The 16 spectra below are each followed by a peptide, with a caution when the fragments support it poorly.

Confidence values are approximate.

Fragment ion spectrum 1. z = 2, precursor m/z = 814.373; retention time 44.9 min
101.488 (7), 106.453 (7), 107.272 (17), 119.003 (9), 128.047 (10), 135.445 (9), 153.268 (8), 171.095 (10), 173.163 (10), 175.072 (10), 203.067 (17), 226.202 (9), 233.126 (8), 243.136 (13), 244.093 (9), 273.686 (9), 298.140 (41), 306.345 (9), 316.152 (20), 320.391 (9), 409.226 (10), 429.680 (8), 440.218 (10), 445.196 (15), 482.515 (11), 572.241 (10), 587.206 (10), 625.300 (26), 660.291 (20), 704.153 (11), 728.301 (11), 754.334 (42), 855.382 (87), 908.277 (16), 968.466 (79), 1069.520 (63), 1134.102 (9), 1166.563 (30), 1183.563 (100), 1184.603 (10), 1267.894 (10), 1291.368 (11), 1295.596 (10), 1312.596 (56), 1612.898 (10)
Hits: {"DSLENTLTESEARY": "99%"}
Formula: C67H106N18O29 | Measured neutral mass: 1626.731 Da | Order taken from the database: D1-S2, S10-E11, A12-Y14
Peak assignments:
175.07,a2
203.07,b2
243.14,int(LE)
244.09,int(EN)
298.14,b3-H2O
316.15,b3
409.23,y3
445.20,b4
625.30,y5
660.29,b6
754.33,y6
855.38,y7
968.47,y8
1069.52,y9
1183.56,y10
1295.60,y11-NH3
1312.60,y11

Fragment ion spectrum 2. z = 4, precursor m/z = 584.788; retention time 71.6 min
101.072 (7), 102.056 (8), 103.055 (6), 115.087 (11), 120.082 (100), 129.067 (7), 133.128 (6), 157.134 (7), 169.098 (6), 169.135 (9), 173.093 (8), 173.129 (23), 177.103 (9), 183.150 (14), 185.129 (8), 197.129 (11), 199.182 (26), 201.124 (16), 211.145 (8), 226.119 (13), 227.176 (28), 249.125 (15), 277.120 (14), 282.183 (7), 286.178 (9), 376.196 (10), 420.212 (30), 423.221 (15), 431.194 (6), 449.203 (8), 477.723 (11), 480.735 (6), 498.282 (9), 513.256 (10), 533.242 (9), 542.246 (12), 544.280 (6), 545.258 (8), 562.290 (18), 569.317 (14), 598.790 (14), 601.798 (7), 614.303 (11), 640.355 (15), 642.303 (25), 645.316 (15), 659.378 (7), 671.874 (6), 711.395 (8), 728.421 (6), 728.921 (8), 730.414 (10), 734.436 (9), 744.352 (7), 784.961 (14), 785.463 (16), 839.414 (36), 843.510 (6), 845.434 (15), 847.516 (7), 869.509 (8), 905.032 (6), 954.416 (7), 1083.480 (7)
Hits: {"FETALLSSGFSLEDPQTHSNR": "99%"}
Formula: C101H154N28O36 | Source protein: Heat shock protein HSP 90-beta (HSP90AB1, P08238) | Location: 659-679 | Measured neutral mass: 2335.123 Da | Order taken from the database: F1-E2, T3-A4, L6-S8, G9-F10, P15-Q16, S19-R21
Peak assignments:
101.07,imm(Q)
102.06,imm(E)
120.08,imm(F)
157.13,int(AL-CO)
173.09,int(TA)
173.13,int(LS-CO)
185.13,int(AL)
199.18,int(LL-CO)
201.12,int(LS)
226.12,int(PQ)
227.18,int(LL)
249.13,a2
277.12,b2
286.18,int(TAL)
376.20,y3
420.21,y7++
431.19,b4-H2O
449.20,b4
477.72,y8++
513.26,y4
533.24,y9-H2O++
542.25,y9++
544.28,b5-H2O
562.29,b5
598.79,y10++
614.30,y5
642.30,y11++
744.35,y13++
839.41,y7
1083.48,y9

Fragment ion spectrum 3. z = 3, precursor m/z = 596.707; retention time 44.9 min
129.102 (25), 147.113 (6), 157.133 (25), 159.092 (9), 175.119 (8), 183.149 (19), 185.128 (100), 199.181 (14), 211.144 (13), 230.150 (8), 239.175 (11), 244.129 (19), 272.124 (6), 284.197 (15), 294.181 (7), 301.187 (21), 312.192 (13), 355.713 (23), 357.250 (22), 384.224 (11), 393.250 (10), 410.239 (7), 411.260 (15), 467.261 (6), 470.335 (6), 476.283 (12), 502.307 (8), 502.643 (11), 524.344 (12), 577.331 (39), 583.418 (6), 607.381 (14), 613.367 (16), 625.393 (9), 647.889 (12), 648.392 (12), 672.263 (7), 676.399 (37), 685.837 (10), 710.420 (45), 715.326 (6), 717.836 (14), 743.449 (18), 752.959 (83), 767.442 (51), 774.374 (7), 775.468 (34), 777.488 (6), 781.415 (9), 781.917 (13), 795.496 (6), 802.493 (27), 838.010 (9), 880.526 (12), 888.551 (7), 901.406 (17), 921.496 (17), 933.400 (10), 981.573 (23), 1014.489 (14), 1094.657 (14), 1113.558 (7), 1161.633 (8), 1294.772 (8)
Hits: {"IAVPITVITLGPPSKPKG": "99%"}
Formula: C84H146N20O22 | Source protein: Titin (TTN, Q8WZ42) | Location: 28572-28589 | Measured neutral mass: 1787.099 Da | Order taken from the database: P4-I5, T6-V7, P13-K15, P16-G18
Peak assignments:
157.13,a2
183.15,int(PI-CO)
185.13,b2
211.14,int(PI)
284.20,b3
294.18,int(PIT-H2O)
301.19,y3
312.19,int(PIT)
355.71,y7++
384.22,y8++
410.24,int(PPSK)
411.26,int(VPIT)
502.31,y15+++
502.64,y15+++ iso1
524.34,int(PITVI)
613.37,y6
625.39,int(PITVIT)
647.89,y13++
648.39,y13++ iso1
710.42,y7
752.96,y15++
767.44,y8
802.49,y16++
838.01,y17++
880.53,y9
981.57,y10
1094.66,y11
1294.77,y13

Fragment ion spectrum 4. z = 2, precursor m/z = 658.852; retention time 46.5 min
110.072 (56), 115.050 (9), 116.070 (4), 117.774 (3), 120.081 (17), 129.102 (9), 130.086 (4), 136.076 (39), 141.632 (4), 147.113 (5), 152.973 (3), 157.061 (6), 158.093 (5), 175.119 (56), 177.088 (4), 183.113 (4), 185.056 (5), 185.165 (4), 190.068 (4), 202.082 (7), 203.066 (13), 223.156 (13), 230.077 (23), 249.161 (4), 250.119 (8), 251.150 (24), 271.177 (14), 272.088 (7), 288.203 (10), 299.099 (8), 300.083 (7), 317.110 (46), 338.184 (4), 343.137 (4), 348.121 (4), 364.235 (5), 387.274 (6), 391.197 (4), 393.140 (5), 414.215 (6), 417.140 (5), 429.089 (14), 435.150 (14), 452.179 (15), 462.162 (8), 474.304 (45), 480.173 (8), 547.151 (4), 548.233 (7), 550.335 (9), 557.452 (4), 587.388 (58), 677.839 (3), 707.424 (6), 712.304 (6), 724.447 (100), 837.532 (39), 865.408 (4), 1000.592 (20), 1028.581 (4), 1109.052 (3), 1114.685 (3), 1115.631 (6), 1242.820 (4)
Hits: {"SNN(deam)YLHLSVLR": "80%", "SN(deam)NYLHLSVLR": "15%"}
Localization is not certain.
Source protein: Complement C3 (C3, P01024) | Location: 452-462 | Measured neutral mass: 1315.689 Da
Peak assignments under the best match:
110.07,imm(H)
136.08,imm(Y)
158.09,y1-NH3
175.12,y1
185.06,b2-NH3
202.08,b2
223.16,int(LH-CO)
230.08,int(NN(deam))
251.15,int(LH)
271.18,y2-NH3
288.20,y2
299.10,b3-H2O
300.08,b3-NH3
317.11,b3
338.18,int(HLS)
364.24,int(LHL)
387.27,y3
393.14,int(NN(deam)Y)
414.22,int(YLH)
452.18,a4
462.16,b4-H2O
474.30,y4
480.17,b4
587.39,y5
707.42,y6-NH3
712.30,b6-H2O
724.45,y6
837.53,y7
1000.59,y8
1115.63,y9

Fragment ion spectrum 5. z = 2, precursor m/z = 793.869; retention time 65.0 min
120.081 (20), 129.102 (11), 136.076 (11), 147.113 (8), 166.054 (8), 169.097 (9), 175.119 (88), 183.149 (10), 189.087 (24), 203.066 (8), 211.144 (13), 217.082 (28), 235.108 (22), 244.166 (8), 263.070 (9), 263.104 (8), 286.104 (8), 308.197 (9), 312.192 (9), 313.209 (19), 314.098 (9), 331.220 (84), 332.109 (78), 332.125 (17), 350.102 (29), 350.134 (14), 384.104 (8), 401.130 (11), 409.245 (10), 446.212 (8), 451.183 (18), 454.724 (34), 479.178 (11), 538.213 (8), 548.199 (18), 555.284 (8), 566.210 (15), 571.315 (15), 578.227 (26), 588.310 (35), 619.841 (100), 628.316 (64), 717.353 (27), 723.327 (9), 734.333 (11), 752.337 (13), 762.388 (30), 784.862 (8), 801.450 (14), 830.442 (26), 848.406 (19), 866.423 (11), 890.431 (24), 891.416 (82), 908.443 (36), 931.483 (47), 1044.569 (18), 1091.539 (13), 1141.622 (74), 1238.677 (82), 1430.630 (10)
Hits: {"SEDFSLPAYMDRR": "90%"}
Formula: C68H103N19O23S | Measured neutral mass: 1585.723 Da | Order taken from the database: S1-E2, P7-D11
Peak assignments:
120.08,imm(F)
136.08,imm(Y)
169.10,int(PA)
175.12,y1
183.15,int(LP-CO)
189.09,a2
211.14,int(LP)
217.08,b2
235.11,int(FS)
263.10,int(DF)
313.21,y2-H2O
314.10,b3-H2O
331.22,y2
332.11,b3
332.13,int(DFS-H2O)
350.13,int(DFS)
446.21,y7-NH3++
451.18,a4
454.72,y7++
479.18,b4
538.21,a5
548.20,b5-H2O
566.21,b5
578.23,int(PAYMD)
628.32,y10++
723.33,y5-NH3
734.33,int(PAYMDR)
784.86,p-H2O++
890.43,y7-H2O
891.42,y7-NH3
908.44,y7
1091.54,y9-NH3

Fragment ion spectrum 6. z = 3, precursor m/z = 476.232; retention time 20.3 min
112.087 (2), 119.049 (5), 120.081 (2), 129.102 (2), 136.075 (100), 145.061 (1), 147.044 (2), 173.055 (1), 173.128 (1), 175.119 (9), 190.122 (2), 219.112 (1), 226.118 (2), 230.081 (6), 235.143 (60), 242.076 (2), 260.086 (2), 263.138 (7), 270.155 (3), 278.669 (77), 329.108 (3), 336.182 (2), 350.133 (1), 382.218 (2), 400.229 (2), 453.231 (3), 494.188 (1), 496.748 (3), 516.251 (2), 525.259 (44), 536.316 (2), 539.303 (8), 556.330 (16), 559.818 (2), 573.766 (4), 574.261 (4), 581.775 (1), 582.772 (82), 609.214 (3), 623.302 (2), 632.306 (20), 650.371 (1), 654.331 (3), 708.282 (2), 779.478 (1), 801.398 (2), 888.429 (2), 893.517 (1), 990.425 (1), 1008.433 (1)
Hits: {"YVDGSSFDPQRR": "99%"}
Formula: C61H91N19O21 | Source protein: Serine/arginine repetitive matrix protein 2 (SRRM2, Q9UQ35) | Location: 145-156 | Measured neutral mass: 1425.674 Da | Order taken from the database: S6-F7, P9-R11
Peak assignments:
112.09,imm(R-NH3)
120.08,imm(F)
136.08,imm(Y)
145.06,int(GS)
173.06,int(DG)
175.12,y1
226.12,int(PQ)
235.14,a2
242.08,int(DGS-H2O)
260.09,int(DGS)
263.14,b2
270.16,y4-NH3++
278.67,y4++
336.18,y5++
350.13,int(SFD)
382.22,int(PQR)
453.23,y7++
496.75,y8++
516.25,y9-H2O++
525.26,y9++
539.30,y4-NH3
556.33,y4
573.77,y10-H2O++
574.26,y10-NH3++
582.77,y10++
623.30,y11-H2O++
632.31,y11++
654.33,y5-NH3
801.40,y6-NH3
888.43,y7-NH3

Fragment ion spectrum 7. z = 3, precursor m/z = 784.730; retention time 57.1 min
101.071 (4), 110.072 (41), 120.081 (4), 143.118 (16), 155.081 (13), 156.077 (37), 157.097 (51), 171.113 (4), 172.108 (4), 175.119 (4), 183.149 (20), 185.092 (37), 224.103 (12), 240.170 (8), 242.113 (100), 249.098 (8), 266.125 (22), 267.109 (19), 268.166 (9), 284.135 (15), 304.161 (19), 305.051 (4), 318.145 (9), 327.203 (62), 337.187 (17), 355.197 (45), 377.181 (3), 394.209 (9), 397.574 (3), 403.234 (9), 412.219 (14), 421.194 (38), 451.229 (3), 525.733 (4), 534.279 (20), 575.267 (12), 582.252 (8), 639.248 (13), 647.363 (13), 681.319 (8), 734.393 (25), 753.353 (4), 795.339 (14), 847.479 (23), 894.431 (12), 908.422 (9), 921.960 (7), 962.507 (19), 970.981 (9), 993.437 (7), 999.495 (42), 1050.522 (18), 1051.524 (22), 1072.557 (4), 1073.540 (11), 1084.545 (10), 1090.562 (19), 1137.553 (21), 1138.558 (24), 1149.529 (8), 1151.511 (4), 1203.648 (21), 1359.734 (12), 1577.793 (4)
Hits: {"SPGLGGGEGGSHGVIQDLSILHQH": "99%"}
Formula: C100H158N32O34 | Source protein: Zinc finger protein 281 (ZNF281, Q9Y2X9) | Location: 160-183 | Measured neutral mass: 2351.168 Da | Order taken from the database: S1-P2, G6-H12
Peak assignments:
101.07,imm(Q)
110.07,imm(H)
143.12,int(GL-CO)
155.08,int(PG)
156.08,y1
157.10,a2
171.11,int(GL)
185.09,b2
224.10,b3-H2O
242.11,b3
266.13,y2-H2O
267.11,y2-NH3
268.17,int(PGL)
284.14,y2
327.20,a4
337.19,b4-H2O
355.20,b4
394.21,b5-H2O
412.22,b5
421.19,y3
451.23,b6-H2O
525.73,b13++
534.28,y4
575.27,b14++
647.36,y5
734.39,y6
753.35,b17++
847.48,y7
962.51,y8
970.98,y19++
993.44,b12
999.50,y20++
1072.56,y9-H2O
1073.54,y9-NH3
1084.55,y22++
1090.56,y9
1149.53,b14
1203.65,y10
1359.73,y12

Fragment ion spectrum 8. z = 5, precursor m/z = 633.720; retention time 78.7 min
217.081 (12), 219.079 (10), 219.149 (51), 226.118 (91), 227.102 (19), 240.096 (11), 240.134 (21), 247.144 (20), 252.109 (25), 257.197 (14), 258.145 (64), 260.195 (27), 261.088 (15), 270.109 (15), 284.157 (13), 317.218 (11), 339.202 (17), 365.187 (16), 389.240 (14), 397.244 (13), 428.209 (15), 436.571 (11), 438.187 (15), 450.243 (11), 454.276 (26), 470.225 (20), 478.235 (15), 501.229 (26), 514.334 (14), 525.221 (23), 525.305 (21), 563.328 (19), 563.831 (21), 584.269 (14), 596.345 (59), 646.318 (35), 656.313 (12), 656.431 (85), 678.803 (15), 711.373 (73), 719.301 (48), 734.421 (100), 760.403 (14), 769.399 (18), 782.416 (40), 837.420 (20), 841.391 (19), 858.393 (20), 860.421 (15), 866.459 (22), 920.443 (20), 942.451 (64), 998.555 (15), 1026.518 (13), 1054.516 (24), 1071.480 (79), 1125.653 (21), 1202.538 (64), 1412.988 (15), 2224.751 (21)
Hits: {"VC(cam)TTRKKTGVGYPQLSAVM(ox)EC(cam)ADAAHGLK": "90%"}
Formula: C133H222N40O43S3 | Source protein: GMP reductase 2 (GMPR2, Q9P2T1) | Location: 185-213 | Measured neutral mass: 3163.564 Da | Order taken from the database: V1-M19, L28-K29
Peak assignments:
240.13,int(TGV-H2O)
258.15,int(TGV)
260.20,y2
317.22,y3
339.20,int(PQL)
365.19,b6-NH3++
454.28,y4
525.31,y5
596.35,y6
711.37,y7
782.42,y8
942.45,y9
1071.48,y10

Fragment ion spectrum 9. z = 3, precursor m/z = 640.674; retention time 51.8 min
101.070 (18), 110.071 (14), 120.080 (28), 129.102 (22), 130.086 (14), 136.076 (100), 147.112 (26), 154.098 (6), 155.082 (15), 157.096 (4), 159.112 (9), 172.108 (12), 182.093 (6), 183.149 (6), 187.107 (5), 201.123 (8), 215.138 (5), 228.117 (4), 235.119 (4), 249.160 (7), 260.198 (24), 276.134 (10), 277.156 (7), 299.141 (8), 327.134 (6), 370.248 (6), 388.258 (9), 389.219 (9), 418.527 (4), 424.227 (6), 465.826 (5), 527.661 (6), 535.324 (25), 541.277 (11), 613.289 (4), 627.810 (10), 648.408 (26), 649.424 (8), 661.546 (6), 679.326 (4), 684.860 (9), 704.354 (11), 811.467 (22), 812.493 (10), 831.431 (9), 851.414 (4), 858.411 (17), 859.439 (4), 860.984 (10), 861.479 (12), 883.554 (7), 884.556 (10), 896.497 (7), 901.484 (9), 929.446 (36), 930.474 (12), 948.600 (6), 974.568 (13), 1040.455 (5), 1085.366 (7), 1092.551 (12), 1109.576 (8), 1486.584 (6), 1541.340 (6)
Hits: {"QATTRYPGAYYIFQIK": "90%"}
Formula: C91H134N22O24 | Source protein: Fibulin-5 (FBLN5, Q9UBX5) | Location: 369-384 | Measured neutral mass: 1919.000 Da | Order taken from the database: Q1-Y10
Peak assignments:
101.07,a1
120.08,imm(F)
129.10,y1-H2O
130.09,y1-NH3
136.08,imm(Y)
147.11,y1
155.08,int(PG)
172.11,a2
182.09,b2-H2O
249.16,int(YI-CO)
260.20,y2
276.13,int(FQ)
277.16,int(YI)
299.14,int(YY-CO)
327.13,int(YY)
370.25,y3-H2O
388.26,y3
389.22,int(IFQ)
535.32,y4
541.28,b5-NH3
627.81,b11-H2O++
648.41,y5
811.47,y6
858.41,b8-NH3
929.45,b9-NH3

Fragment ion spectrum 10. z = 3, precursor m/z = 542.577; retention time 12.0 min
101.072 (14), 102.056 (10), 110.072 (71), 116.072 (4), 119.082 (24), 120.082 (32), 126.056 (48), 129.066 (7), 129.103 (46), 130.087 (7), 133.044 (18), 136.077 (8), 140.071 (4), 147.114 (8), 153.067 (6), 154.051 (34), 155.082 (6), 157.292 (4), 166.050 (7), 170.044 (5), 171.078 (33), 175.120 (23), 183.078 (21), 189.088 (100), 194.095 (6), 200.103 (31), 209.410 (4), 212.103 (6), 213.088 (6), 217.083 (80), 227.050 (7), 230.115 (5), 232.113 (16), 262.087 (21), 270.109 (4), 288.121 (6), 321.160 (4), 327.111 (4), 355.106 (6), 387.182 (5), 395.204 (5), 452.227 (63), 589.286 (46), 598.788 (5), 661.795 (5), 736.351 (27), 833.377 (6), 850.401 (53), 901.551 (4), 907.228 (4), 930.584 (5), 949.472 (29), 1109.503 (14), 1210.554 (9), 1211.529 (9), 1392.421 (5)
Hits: {"SEAQTC(cam)VNFHGGYR": "99%"}
Formula: C68H100N22O23S | Source protein: EGF-containing fibulin-like extracellular matrix protein 2 (EFEMP2, O95967) | Location: 295-308 | Measured neutral mass: 1624.709 Da | Order taken from the database: S1-E2, G12-Y13
Peak assignments:
101.07,imm(Q)
102.06,imm(E)
110.07,imm(H)
120.08,imm(F)
133.04,imm(C(cam))
136.08,imm(Y)
175.12,y1
189.09,a2
200.10,int(AQ)
212.10,int(QT-H2O)
217.08,b2
230.12,int(QT)
262.09,int(TC(cam))
270.11,b3-H2O
288.12,b3
321.16,y2-NH3
395.20,y3
452.23,y4
589.29,y5
736.35,y6
833.38,y7-NH3
850.40,y7
949.47,y8
1109.50,y9
1210.55,y10

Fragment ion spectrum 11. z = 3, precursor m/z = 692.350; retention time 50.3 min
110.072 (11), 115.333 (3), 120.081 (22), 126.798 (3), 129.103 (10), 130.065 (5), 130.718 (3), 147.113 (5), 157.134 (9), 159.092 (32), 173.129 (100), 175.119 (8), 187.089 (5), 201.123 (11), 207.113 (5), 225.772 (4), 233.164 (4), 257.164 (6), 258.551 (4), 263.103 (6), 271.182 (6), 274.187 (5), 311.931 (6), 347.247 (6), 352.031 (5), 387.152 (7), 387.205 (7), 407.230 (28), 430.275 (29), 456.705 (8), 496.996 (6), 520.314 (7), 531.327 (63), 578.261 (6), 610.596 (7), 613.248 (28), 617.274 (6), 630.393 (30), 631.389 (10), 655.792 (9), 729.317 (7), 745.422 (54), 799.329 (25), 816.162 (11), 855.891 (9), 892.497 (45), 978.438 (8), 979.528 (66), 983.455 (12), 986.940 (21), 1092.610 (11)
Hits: {"LAPSDSPEWLSFDVTGVVR": "99%"}
Formula: C94H143N23O30 | Source protein: Transforming growth factor beta-1 proprotein (TGFB1, P01137) | Location: 187-205 | Measured neutral mass: 2074.028 Da | Order taken from the database: L1-W9, G16-V17
Peak assignments:
120.08,imm(F)
157.13,a2
159.09,imm(W)
173.13,int(LS-CO)
175.12,y1
201.12,int(LS)
257.16,y2-NH3
263.10,int(FD)
274.19,y2
387.15,int(PSDS)
387.21,int(WLS)
430.28,y4
531.33,y5
613.25,int(PSDSPE)
630.39,y6
745.42,y7
892.50,y8
979.53,y9
983.46,b9
1092.61,y10

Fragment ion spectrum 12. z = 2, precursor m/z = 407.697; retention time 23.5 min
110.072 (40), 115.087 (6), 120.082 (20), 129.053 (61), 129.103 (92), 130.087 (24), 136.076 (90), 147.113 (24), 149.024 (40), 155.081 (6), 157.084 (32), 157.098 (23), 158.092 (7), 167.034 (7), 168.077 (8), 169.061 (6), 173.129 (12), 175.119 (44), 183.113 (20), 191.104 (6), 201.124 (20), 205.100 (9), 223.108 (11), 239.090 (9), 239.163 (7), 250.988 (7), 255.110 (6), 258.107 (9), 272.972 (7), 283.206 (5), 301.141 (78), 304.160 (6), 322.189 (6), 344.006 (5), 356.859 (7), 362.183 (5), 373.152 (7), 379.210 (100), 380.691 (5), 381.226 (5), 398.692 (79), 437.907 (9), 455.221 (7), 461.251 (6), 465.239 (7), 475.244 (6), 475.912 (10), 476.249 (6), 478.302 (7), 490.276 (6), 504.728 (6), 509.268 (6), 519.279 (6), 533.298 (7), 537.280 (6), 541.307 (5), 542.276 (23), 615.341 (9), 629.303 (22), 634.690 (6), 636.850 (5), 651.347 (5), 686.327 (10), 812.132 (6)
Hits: {"QGSYGFR": "99%"}
Formula: C36H51N11O11 | Source protein: Cellular tumor antigen p53 (TP53, P04637) | Location: 104-110 | Measured neutral mass: 813.379 Da | Order taken from the database: none
Peak assignments:
120.08,imm(F)
136.08,imm(Y)
158.09,a2
168.08,b2-H2O
169.06,b2-NH3
175.12,y1
255.11,b3-H2O
322.19,y2
362.18,y3-NH3
379.21,y3
398.69,p-H2O++
542.28,y4
629.30,y5
686.33,y6

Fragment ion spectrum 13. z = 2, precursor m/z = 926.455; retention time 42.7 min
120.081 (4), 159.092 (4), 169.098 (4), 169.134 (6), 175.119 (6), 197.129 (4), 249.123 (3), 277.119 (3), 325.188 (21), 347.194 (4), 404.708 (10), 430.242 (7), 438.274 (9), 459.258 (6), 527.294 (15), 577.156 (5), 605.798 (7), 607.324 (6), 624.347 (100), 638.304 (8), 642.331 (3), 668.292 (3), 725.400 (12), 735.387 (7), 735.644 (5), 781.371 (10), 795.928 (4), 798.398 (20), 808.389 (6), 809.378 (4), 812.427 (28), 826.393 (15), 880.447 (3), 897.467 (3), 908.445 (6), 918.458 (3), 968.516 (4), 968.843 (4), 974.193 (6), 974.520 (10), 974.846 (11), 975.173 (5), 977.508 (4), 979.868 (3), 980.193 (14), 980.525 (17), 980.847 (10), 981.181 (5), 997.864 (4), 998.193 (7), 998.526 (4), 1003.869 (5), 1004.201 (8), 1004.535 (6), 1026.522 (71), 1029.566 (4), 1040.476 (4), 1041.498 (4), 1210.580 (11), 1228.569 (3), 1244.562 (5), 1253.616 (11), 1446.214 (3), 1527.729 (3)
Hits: {"(ac)-C(cam)PVQLWVDSTPPPGTR": "90%"}
Formula: C82H126N22O25S | Source protein: Cellular tumor antigen p53 (TP53, P04637) | Location: 141-156 | Measured neutral mass: 1850.895 Da | Order taken from the database: C1-W6, V7-D8, P13-T15
Peak assignments:
159.09,imm(W)
169.13,int(PV-CO)
175.12,y1
197.13,int(PV)
325.19,int(PVQ)
430.24,y4
438.27,int(PVQL)
527.29,y5
607.32,y6-NH3
624.35,y6
725.40,y7
798.40,a6
808.39,b6-H2O
812.43,y8
826.39,b6
1026.52,y10
1228.57,b10

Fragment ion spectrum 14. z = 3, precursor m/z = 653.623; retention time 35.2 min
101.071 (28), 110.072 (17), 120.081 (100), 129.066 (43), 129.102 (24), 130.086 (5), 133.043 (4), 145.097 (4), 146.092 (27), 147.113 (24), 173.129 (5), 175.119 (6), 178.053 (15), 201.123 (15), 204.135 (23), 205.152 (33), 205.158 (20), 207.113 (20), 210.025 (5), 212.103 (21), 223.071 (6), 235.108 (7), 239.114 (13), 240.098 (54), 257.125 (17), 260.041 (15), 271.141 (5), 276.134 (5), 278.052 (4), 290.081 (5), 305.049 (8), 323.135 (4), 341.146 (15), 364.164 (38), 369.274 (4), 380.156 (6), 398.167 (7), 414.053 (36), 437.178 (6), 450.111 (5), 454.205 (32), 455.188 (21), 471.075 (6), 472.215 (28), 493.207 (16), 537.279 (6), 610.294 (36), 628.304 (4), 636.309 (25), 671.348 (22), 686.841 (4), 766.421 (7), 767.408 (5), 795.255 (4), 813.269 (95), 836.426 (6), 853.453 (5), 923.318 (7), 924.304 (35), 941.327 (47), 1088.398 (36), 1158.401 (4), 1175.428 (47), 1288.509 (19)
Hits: {"(carb)-ENGKAKLSFQC(cam)C(cam)EC(cam)GK": "98%"}
Formula: C78H127N25O28S3 | Source protein: Zinc finger protein 496 (ZNF496, Q96IT1) | Location: 514-529 | Measured neutral mass: 1957.847 Da | Order taken from the database: E1-K4, A5-K6
Peak assignments:
101.07,imm(Q)
120.08,imm(F)
129.10,y1-H2O
130.09,y1-NH3
133.04,imm(C(cam))
147.11,y1
173.13,int(LS-CO)
201.12,int(LS)
204.14,y2
207.11,int(SF-CO)
235.11,int(SF)
276.13,int(FQ)
290.08,int(C(cam)E)
364.16,y3
450.11,int(C(cam)C(cam)E)
454.21,b4-H2O
455.19,b4-NH3
472.22,b4
493.21,y4
671.35,b6
766.42,b7-H2O
767.41,b7-NH3
795.26,y6-H2O
813.27,y6
853.45,b8-H2O
923.32,y7-H2O
924.30,y7-NH3
941.33,y7
1088.40,y8
1158.40,y9-NH3
1175.43,y9
1288.51,y10

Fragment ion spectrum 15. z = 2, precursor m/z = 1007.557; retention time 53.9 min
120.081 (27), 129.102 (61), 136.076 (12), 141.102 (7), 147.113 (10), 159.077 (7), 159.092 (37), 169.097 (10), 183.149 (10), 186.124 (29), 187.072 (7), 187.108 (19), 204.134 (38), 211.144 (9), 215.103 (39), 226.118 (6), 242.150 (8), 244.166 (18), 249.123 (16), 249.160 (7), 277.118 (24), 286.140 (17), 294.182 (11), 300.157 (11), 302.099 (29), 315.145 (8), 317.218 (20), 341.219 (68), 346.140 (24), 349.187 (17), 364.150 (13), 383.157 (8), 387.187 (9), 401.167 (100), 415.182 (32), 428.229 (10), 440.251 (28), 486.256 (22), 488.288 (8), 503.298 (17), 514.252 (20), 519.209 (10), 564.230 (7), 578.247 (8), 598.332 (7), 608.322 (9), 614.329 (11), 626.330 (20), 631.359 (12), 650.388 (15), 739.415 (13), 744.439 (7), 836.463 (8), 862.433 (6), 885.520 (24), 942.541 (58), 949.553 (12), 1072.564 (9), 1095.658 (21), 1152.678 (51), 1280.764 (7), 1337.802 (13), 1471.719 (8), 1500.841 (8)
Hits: {"VDADIYGKPIPTIQWIKG": "99%"}
Formula: C95H148N22O26 | Source protein: Titin (TTN, Q8WZ42) | Location: 23490-23507 | Measured neutral mass: 2013.099 Da | Order taken from the database: V1-D2, P9-I10, P11-T12, K17-G18
Peak assignments:
136.08,imm(Y)
159.08,int(DA-CO)
159.09,imm(W)
183.15,int(PI-CO)
186.12,y2-H2O
187.07,int(DA)
187.11,a2
204.13,y2
211.14,int(PI)
215.10,b2
242.15,int(IQ)
286.14,b3
300.16,int(ADI)
302.10,int(DAD)
315.15,int(QW)
317.22,y3
349.19,int(YGK)
383.16,b4-H2O
401.17,b4
415.18,int(DADI)
428.23,int(IQW)
440.25,int(PTIQ)
486.26,a5
503.30,y4
514.25,b5
614.33,y5-NH3
626.33,int(PTIQW)
631.36,y5
650.39,int(PIPTIQ)
739.42,int(PTIQWI)
744.44,y6
862.43,b8
942.54,y8
1072.56,b10
1152.68,y10
1280.76,y11
1337.80,y12

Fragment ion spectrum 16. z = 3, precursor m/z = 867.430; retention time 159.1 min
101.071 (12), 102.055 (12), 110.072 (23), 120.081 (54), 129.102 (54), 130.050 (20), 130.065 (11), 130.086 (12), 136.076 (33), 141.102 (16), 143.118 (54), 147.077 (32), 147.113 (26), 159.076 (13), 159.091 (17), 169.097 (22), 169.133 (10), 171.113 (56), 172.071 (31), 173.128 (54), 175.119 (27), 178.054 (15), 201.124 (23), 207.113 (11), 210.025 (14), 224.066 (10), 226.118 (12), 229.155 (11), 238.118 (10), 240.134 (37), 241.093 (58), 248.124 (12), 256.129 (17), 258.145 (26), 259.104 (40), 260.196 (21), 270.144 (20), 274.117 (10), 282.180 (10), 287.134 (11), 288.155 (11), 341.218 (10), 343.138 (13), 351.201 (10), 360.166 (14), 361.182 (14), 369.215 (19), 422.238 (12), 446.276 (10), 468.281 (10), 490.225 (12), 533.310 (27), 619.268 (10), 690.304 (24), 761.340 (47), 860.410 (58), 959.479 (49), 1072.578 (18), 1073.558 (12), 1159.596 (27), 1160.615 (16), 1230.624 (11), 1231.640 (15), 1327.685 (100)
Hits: {"(ac)-EAQVELRGNSFPASLVVAAEEGER": "90%"}
Formula: C111H178N32O40 | Source protein: Integrin alpha-IIb (ITGA2B, P08514) | Location: 776-799 | Measured neutral mass: 2599.268 Da | Order taken from the database: E1-F11, S14-L15, G22-E23
Peak assignments:
101.07,imm(Q)
102.06,imm(E)
120.08,imm(F)
175.12,y1
238.12,int(PAS-H2O)
241.09,int(GNS-H2O)
256.13,int(PAS)
259.10,int(GNS)
287.13,y2-NH3
341.22,int(VVAA)
361.18,y3
369.22,int(PASL)
468.28,int(PASLV)
490.23,y4
619.27,y5
690.30,y6
761.34,y7
860.41,y8
959.48,y9
1159.60,y11
1230.62,y12
1327.69,y13

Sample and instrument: Species: Homo sapiens. Fragmentation by HCD.